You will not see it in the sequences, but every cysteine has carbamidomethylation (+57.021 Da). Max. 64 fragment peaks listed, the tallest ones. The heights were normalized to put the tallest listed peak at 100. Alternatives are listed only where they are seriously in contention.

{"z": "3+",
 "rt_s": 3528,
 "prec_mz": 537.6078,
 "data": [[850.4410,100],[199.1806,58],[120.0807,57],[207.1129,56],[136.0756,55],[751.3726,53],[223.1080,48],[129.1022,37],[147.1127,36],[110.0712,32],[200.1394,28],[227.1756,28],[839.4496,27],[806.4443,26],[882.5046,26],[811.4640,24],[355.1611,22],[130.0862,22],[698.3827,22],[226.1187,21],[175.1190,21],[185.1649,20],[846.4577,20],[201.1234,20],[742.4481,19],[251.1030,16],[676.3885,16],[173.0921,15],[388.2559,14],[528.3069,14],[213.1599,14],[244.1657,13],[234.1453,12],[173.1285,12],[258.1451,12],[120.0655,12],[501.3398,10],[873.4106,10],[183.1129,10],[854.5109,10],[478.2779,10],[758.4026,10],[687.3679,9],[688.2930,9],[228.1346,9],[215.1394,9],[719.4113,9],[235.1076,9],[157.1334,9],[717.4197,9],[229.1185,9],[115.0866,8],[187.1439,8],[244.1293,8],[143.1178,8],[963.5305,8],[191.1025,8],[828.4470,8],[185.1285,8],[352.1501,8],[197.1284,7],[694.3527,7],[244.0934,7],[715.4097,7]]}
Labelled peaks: y1 at 147.1127, y3 at 388.2559, y4 at 501.3398, y6 at 719.4113, y7 at 806.4443, b2 at 251.1030, b3 at 352.1501, y1-H2O at 129.1022, y1-NH3 at 130.0862, y2-NH3 at 258.1451, y7-CH4SO at 742.4481, b6-H2O at 688.2930, a2 at 223.1080, int(PQE) at 355.1611, imm(Y) at 136.0756
Rank 1: SYTPQEVSAM[Oxidation]ILQK - very high, 98%
Mods: oxidation on M10
Molecular formula: C70H115N17O24S
Calculated mass: 1609.8022 Da
Backbone bonds with an ion: 7 of 13
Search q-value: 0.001
Protein match: Chaperone protein DnaK (dnaK, A0A857DFR9)
Position in protein: 85-98

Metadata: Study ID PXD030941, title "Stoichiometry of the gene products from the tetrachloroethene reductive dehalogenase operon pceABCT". Organism: Dehalobacter restrictus. Cell-free extracts and soluble and membrane fractions from cultures grown on H2 with tetrachloroethene were analysed by discovery shotgun proteomics. These runs guided peptide selection for a targeted, heavy-peptide quantification. Protease used: trypsin. Instrument: Orbitrap Exploris 480; fragmentation: HCD.